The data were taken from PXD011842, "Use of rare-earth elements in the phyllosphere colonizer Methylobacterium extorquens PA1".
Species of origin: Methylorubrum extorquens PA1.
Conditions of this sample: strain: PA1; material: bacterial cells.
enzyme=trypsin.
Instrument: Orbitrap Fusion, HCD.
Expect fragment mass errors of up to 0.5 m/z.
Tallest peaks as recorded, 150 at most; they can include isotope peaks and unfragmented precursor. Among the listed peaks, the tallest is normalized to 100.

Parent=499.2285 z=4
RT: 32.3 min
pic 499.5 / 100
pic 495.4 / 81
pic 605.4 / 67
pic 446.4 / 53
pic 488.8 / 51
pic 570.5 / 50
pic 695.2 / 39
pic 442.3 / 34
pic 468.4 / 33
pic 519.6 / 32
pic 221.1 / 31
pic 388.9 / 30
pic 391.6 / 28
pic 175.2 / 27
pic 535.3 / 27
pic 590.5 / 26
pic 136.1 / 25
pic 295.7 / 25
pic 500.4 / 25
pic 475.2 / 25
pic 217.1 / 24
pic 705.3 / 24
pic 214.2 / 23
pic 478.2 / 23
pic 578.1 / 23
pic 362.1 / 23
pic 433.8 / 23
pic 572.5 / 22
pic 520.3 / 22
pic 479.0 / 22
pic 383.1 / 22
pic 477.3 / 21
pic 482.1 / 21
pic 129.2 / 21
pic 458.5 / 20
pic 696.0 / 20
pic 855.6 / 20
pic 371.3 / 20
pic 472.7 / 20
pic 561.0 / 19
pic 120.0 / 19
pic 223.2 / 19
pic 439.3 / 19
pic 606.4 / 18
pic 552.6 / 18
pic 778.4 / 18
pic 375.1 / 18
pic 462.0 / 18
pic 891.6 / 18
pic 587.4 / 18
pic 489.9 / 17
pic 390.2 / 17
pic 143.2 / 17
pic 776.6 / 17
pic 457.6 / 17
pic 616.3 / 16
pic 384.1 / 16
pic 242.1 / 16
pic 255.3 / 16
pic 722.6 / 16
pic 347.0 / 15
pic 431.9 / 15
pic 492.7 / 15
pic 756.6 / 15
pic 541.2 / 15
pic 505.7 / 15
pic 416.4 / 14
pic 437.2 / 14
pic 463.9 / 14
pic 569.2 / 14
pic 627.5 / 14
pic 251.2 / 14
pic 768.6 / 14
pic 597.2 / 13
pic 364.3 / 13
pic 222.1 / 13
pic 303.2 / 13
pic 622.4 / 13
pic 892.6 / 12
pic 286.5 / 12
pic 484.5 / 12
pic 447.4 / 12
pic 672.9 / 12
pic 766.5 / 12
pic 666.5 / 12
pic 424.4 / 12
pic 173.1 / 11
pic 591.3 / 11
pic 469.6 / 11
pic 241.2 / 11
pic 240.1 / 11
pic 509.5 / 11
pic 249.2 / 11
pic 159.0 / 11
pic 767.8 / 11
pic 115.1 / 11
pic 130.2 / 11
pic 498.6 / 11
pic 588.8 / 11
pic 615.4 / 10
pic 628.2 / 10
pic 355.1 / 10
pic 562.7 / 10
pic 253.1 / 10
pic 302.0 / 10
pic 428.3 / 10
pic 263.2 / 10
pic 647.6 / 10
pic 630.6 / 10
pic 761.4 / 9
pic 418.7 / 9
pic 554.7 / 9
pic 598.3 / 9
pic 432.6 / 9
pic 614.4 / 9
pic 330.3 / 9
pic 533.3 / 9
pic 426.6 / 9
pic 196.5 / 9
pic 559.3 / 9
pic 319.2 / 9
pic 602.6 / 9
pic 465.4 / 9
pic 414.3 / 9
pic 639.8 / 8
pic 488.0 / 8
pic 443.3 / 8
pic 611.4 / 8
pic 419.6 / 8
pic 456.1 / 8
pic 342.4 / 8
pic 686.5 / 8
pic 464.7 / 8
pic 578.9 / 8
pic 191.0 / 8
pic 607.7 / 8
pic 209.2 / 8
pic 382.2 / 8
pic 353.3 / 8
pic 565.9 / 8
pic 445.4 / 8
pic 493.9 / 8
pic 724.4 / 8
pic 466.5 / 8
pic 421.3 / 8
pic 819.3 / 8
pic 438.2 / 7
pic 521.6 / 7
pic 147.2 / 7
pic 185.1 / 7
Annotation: 175.2 y1 +R, 303.2 y2 +K, 390.2 y3 +S, 590.5 y5 +AE, 295.7 y5++, 705.3 y6 +D, 776.6 y7 +A, 388.9 y7++, 891.6 y8 +D, 446.4 y8++, 570.5 y10++ +TF, 382.2 b3 +MIH, 519.6 y4 or y9++, 591.3 y5 M+1, 892.6 y8 M+1
Candidate sequences: {"MIHDADTATFDADAESKR": "99%"}
Mods: none | Theoretical neutral mass: 1992.8847 Da | Error: +0.1 ppm | Matched intensity: 14% | Bond coverage: 9 of 17 | Protein match: Uncharacterized protein (BK022_26155, A0A1S1P0F2) | Order taken from the database: M1-H3, D4-A8, T9-F10, A14-E15